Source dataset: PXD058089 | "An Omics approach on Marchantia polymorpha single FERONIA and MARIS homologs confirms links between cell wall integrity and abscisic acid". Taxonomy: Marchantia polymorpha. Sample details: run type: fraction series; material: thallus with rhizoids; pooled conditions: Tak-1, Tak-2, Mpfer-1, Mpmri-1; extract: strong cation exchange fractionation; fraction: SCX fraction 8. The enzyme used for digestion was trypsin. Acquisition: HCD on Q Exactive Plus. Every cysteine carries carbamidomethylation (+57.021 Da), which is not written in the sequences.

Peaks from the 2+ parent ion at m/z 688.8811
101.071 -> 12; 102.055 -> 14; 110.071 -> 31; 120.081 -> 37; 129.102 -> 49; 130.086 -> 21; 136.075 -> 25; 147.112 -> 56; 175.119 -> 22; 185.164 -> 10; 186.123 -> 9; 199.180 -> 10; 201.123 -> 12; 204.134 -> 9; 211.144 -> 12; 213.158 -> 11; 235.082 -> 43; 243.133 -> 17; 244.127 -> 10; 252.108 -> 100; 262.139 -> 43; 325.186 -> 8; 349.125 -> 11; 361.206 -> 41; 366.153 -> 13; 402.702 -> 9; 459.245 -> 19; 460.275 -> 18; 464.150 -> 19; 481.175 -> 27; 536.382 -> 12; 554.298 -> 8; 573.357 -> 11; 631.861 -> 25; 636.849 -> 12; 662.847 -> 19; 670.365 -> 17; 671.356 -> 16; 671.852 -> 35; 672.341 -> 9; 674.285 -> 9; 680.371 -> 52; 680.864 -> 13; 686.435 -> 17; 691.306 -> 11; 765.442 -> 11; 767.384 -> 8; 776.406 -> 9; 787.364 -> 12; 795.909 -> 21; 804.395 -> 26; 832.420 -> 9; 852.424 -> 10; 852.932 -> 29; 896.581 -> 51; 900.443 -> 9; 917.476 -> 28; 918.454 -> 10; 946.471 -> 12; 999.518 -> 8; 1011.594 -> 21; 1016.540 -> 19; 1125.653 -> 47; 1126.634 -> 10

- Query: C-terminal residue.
  K = lysine.

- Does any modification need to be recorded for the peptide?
  No modification to report.

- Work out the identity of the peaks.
  y1 (147.112), y2 (262.139), y3 (361.206), y4 (460.275), y5 (573.357), y6 (686.435), y8 (896.581), y9 (1011.594), y10 (1125.653), y11++ (631.861), b2 (252.108), b3 (366.153), b4 (481.175), b6 (691.306), b7 (804.395), b7++ (402.702), b8 (917.476), b8++ (459.245), b9 (1016.540), y1-H2O (129.102), y1-NH3 (130.086), y2-H2O (244.127), b2-NH3 (235.082), b3-NH3 (349.125), b4-NH3 (464.150), b6-NH3 (674.285), b7-NH3 (787.364), b8-NH3 (900.443), b9-NH3 (999.518), a7 (776.406), parent-NH3++ (680.371), int. LV-CO (185.164), int. PI (211.144), int. LV (213.158), int. PILLV (536.382), immonium H (110.071)

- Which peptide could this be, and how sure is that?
  NHNDPILLVVDK
Confidence in the match: 99%
Competing matches: none found

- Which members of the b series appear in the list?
  b2, b3, b4, b6, b7, b8 and b9.

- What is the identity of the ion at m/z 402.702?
  m/z 402.702 is b7++: the first 7 residues (NHNDPIL), charge 2+.

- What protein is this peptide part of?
  Uncharacterized protein (Mp_1g20960, A0AAF6ASH0), residues 370 to 381; the same sequence is also encoded elsewhere (other genes: 1).